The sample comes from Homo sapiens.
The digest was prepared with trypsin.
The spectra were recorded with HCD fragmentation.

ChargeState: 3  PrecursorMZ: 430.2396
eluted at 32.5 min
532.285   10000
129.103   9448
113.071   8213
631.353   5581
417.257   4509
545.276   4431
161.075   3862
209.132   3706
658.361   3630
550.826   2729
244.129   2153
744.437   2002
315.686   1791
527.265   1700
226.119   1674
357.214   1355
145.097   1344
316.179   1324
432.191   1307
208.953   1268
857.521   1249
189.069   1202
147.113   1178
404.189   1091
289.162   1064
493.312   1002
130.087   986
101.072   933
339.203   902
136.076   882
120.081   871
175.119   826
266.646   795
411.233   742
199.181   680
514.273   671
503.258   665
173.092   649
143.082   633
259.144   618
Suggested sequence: GMDKLIVDGRGK - 0.99
Monoisotopic mass: 1287.6969 Da | Precursor error: +0.1 ppm | Matched intensity: 73% | Bond coverage: 9 of 11 | From protein: T-complex protein 1 subunit eta (CCT7, Q99832) | Protein's organism: Homo sapiens | Neutral mass: 1287.697 Da
Labelled peaks: 129.103 is y1-H2O | 130.087 is y1-NH3 | 147.113 is y1 | 161.075 is a2 | 189.069 is b2 | 209.132 is y4++ | 244.129 is int. DK | 266.646 is y5++ | 316.179 is y6++ | 357.214 is int. DKL | 411.233 is y11+++ | 417.257 is y4 | 432.191 is b4 | 493.312 is y9++ | 514.273 is y5-H2O | 527.265 is b5-H2O | 532.285 is y5 | 545.276 is b5 | 550.826 is y10++ | 631.353 is y6 | 658.361 is b6 | 744.437 is y7 | 857.521 is y8